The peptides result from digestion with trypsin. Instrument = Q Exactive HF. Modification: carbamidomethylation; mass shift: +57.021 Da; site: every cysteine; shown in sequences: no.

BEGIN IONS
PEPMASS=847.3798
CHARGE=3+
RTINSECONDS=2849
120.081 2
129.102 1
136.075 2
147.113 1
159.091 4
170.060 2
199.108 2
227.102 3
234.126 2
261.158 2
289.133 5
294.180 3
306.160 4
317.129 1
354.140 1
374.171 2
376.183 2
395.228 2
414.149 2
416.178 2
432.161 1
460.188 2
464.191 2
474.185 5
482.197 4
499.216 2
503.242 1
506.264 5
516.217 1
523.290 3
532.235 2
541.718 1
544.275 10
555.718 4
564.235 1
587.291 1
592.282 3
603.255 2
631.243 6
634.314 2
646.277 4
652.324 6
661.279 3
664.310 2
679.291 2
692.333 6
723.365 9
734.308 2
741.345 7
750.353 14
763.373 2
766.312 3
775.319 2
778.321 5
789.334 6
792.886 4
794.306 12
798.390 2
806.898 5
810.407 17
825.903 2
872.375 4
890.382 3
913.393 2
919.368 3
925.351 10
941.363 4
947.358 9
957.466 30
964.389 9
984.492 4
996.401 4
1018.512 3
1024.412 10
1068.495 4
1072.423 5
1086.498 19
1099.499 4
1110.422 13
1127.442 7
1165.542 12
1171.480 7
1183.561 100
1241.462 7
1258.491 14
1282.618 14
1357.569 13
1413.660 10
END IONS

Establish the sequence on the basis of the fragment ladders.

Precursor neutral mass is 2539.118 Da (m/z 847.3798, charge state 3+).

We read the y series from the C-terminus, starting from water plus a proton (19.018):
y1 147.113: +128.095 = K
y2 294.180: +147.067 = F
y3 395.228: +101.048 = T
y4 523.290: +128.062 = Q
y5 652.324: +129.034 = E
y6 723.365: +71.041 = A
y7 810.407: +87.042 = S
y8 957.466: +147.059 = F
y9 1086.498: +129.032 = E
y10 1183.561: +97.063 = P
y11 1282.618: +99.057 = V
y12 1413.660: +131.042 = M
From: last y ion; to: whole peptide (MH+); difference: 1126.46 = an unread stretch

b-ion ladder, read starting at the N-terminus, from a single proton (1.007):
b 964.389: +963.382 = an unread stretch
b 1127.442: +163.053 = Y
b 1258.491: +131.049 = M
b 1357.569: +99.078 = V

The steps fix (963.382 Da)YMVPEFSAEQTFK, where a mass stands for residues that they leave open.

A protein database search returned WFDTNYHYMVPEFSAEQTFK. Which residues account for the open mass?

WFDTNYH weighs 963.388, for the gap of 963.382.
Calculated mass 2539.115 Da; observed 2539.118 Da.

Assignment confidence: 0.99
Fragment ions: {"y1": 147.113, "y2": 294.180, "y3": 395.228, "y4": 523.290, "y5": 652.324, "y6": 723.365, "y7": 810.407, "y8": 957.466, "y9": 1086.498, "y10": 1183.561, "y10^2+": 592.282, "y11": 1282.618, "y12": 1413.660, "b7": 964.389, "b8": 1127.442, "b8^2+": 564.235, "b9": 1258.491, "b10": 1357.569, "b10^2+": 679.291, "y1-H2O": 129.102, "y4-NH3": 506.264, "y5-H2O": 634.314, "y9-H2O": 1068.495, "y10-H2O": 1165.542, "b7-NH3": 947.358, "b7-NH3^2+": 474.185, "b8-NH3": 1110.422, "b8-NH3^2+": 555.718, "b9-NH3": 1241.462, "a2": 306.160, "PE-CO internal": 199.108, "PE internal": 227.102, "PEF internal": 374.171, "SAEQ internal": 416.178, "YHY internal": 464.191, "TNYH internal": 516.217, "PEFSA internal": 532.235, "PEFSAE internal": 661.279, "imm(F)": 120.081, "imm(Y)": 136.075, "imm(W)": 159.091}